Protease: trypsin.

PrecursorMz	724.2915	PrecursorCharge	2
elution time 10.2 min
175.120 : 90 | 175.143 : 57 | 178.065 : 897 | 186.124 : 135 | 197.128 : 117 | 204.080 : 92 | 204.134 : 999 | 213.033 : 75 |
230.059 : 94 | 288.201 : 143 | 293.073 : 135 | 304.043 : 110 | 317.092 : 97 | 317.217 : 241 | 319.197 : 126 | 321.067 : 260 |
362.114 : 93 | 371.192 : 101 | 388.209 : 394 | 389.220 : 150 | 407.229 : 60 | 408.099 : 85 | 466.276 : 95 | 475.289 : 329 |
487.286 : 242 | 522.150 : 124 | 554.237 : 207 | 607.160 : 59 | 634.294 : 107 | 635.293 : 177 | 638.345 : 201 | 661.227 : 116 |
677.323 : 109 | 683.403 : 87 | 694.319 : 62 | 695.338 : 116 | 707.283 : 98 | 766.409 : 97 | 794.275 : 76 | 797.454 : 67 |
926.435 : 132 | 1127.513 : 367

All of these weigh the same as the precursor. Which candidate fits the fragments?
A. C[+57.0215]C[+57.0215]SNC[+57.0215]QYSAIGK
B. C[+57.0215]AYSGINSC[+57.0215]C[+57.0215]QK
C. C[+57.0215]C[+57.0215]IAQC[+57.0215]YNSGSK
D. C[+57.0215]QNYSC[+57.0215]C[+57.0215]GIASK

A
Totals of matched b and y ions: 10 for A, 0 for B, 2 for C and 1 for D.

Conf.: near certain, 99%
What each peak is:
y2: 204.134
y10: 1127.513
y5: 475.289
b2: 321.067
y3: 317.217
y6: 638.345
a2: 293.073
y2-H2O: 186.124
y8: 926.435
b4: 522.150
y7: 766.409
C[+57.0215]SN internal: 362.114
b3: 408.099